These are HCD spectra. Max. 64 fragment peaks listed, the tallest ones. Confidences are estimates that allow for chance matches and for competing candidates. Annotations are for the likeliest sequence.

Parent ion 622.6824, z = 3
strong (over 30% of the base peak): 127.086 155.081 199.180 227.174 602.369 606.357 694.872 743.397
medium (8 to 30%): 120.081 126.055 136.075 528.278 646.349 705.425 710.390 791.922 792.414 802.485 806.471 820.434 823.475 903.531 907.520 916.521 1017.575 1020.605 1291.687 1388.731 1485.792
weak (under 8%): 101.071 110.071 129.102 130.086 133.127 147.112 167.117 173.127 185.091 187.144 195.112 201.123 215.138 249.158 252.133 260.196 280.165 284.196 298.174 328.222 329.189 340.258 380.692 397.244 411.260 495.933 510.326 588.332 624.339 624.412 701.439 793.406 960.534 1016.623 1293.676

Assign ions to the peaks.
{"y(3) +GPR": 329.189, "y(8)": 710.390, "y(9) +L": 823.475, "y(10) +H": 960.534, "y(13) +PSF": 1291.687, "y(13)++": 646.349, "y(14) +P": 1388.731, "y(14)++": 694.872, "y(15) +P": 1485.792, "y(15)++": 743.397, "y(16)++ +P": 791.922, "y(17)++ +G": 820.434, "b(2) +IL": 227.174, "b(3) +G": 284.196, "a(2)": 199.180, "internal-GP-CO": 127.086, "internal-GP": 155.081, "internal-PP-CO": 167.117, "internal-PS": 185.091, "internal-PP": 195.112, "internal-GPP": 252.133, "immonium H": 110.071, "immonium F": 120.081}

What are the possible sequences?
ILGPPPPSFHLGGPAVGPR
Chance of being right: 99%
Could also be: none

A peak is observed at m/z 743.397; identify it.
m/z 743.397: y(15)++, the last 15 residues (PPPSFHLGGPAVGPR), charge 2+.